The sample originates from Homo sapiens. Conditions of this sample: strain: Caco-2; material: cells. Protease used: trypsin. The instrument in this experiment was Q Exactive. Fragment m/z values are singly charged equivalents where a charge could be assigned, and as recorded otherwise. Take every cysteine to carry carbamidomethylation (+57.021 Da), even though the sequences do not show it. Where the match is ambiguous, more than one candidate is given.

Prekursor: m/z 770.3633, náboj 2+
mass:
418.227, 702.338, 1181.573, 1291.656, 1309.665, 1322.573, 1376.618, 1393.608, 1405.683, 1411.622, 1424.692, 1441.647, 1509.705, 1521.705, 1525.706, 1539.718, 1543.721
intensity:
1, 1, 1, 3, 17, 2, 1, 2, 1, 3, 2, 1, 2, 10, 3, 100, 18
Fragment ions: 418.227 -> y(4), 1291.656 -> y(12)-H2O, 1309.665 -> y(12), 1322.573 -> b(12), 1393.608 -> b(13), 1424.692 -> y(13), 1539.718 -> precursor
Peptide candidates:
- DDPSVSKEILAEAK with a calcium ion in place of two protons (+37.947 Da) (unlocalised) (about even)
Observed mass: 1538.712 Da